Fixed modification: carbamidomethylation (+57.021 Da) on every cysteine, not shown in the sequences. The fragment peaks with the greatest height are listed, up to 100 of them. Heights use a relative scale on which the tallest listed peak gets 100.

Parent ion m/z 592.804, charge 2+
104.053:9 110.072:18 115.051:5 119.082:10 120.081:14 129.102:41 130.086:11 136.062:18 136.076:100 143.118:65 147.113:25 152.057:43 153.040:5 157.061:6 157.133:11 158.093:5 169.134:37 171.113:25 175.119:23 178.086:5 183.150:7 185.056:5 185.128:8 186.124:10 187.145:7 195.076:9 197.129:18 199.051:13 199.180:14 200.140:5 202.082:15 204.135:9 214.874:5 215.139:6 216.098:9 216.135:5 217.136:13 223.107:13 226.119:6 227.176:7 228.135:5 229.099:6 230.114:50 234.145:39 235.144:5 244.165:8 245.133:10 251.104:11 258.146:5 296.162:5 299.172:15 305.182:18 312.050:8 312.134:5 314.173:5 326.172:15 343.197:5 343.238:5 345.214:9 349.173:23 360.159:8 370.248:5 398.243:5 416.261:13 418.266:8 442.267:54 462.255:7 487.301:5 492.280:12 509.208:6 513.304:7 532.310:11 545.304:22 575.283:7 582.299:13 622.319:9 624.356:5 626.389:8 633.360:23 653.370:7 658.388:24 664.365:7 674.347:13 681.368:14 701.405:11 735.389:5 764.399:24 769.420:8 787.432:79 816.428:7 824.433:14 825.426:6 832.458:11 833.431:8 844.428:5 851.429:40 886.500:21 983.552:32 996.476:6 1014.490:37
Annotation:
147.11  y1 +K
204.14  y2 +G
305.18  y3 +T
418.27  y4 +L
532.31  y5 +N
633.36  y6 +T
764.40  y7 +M
851.43  y8 +S
1014.49  y9 +Y
171.11  b2 +AV
129.10  y1-18
130.09  y1-17
186.12  y2-18
258.15  y5-17^2
996.48  y9-18
143.12  a2
104.05  imm. M
136.08  imm. Y
Plausible peptides:
#1 AVYSMTNLTGK (prob. 99%)
Modified residues: none | Backbone bonds with an ion: 9 of 10 | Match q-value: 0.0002 | Protein match: Outer membrane protein (HCBAA847_0961, A0AAI8MM87) | Residues: 263-273 | Taxon: Helicobacter cinaedi | Precursor neutral mass: 1183.593 Da | Stretches of unproven order: A1-V2

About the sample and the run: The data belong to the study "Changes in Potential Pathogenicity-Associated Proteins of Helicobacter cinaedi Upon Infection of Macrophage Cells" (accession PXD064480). Sample: Helicobacter cinaedi CCUG 18818 = ATCC BAA-847. Experimental condition: strain: ATCC BAA-847. Proteolysis was carried out with trypsin. The data come from Q Exactive HF.